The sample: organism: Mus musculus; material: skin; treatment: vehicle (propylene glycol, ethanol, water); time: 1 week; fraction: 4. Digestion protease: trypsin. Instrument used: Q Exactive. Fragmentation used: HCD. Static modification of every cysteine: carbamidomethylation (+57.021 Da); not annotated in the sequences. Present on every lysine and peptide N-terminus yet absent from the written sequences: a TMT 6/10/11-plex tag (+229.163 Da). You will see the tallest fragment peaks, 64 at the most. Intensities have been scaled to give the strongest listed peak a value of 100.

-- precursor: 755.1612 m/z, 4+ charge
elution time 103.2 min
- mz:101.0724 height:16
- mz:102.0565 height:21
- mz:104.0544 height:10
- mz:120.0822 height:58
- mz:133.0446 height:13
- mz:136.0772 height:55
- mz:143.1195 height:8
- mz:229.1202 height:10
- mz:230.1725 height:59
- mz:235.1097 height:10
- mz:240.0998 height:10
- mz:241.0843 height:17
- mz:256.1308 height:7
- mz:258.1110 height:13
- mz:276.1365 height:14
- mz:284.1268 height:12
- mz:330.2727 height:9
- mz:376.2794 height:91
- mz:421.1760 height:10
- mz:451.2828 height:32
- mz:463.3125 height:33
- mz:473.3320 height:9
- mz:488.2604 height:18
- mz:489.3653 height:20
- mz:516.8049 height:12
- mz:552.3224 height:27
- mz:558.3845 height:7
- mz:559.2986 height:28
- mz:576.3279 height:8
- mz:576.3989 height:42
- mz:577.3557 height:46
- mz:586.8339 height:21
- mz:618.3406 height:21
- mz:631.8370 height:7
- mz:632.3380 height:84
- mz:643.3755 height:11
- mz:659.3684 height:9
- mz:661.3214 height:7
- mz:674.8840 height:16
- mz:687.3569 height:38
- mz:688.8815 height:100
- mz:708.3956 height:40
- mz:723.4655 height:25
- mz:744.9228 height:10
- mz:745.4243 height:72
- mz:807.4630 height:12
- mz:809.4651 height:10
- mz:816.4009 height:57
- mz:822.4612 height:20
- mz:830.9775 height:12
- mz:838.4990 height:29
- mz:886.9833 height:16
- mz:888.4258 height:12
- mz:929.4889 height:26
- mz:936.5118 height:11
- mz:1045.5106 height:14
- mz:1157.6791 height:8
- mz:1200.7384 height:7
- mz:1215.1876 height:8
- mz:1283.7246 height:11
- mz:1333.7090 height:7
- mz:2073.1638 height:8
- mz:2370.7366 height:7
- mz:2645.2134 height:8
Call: AKQDMACLIREYQEVM[Oxidation]NSK [95%]
Calculated mass: 3016.5753 Da
Mass error: +13.4 ppm
Explained intensity: 46%
Cleavages seen: 9 of 18
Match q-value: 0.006
Measured neutral mass: 3016.616 Da
Marked peaks: 376.2794: y1, 463.3125: y2, 577.3557: y3, 451.2828: b4^2, 516.8049: b5^2, 552.3224: b6^2, 632.3380: b7^2, 688.8815: b8^2, 745.4243: b9^2, 421.1760: internal EYQ, 101.0724: immonium Q, 102.0565: immonium E, 104.0544: immonium M, 133.0446: immonium C(cam), 136.0772: immonium Y, 230.1725: cleaved tag